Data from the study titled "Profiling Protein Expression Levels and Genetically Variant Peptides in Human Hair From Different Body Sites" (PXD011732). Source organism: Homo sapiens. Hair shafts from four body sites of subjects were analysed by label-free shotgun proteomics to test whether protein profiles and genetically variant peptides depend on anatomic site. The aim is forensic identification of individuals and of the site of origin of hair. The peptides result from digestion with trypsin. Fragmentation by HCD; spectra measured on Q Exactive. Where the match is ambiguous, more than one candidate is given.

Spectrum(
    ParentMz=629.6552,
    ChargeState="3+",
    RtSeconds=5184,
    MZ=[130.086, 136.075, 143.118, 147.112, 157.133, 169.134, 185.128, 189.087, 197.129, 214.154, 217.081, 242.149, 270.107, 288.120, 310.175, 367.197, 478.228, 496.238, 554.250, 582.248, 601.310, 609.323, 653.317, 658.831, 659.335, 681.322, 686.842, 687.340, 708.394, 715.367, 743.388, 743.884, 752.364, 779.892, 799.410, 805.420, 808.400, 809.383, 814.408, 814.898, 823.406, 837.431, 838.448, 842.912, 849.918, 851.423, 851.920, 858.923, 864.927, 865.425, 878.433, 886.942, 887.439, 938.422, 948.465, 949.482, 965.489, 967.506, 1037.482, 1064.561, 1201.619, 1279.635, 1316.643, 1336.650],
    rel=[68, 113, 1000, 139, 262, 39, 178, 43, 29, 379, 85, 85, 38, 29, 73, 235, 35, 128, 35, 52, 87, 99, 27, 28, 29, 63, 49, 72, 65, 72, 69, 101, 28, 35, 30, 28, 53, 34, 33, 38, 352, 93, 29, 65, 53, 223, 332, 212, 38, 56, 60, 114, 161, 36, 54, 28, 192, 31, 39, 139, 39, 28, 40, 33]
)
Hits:
1) LASE[Carbamidomethyl]LDHVQEVLEGYK (confidence 50%)
2) [Carbamidomethyl]-LASELDHVQEVLEGYK (confidence 15%)
3) anything else (confidence 35%)
The site of the modification is ambiguous.
Observed mass: 1885.944 Da
Fragment matches (best match): 851.920 y14^2, 157.133 a2, 367.197 y3, 965.489 y8, 185.128 b2, 887.439 y15^2, 1064.561 y9, 147.112 y1, 496.238 y4, 136.075 immonium Y, 609.323 y5, 837.431 y7, 601.310 y10^2, 310.175 y2, 715.367 y12^2, 130.086 y1-NH3, 708.394 y6, 842.912 y14-H2O^2, 878.433 y15-H2O^2, 948.465 y8-NH3, 808.400 y13^2, 1316.643 y11, 1201.619 y10, 478.228 y4-H2O, 659.335 y11^2+i, 752.364 b13-NH3^2, 658.831 y11^2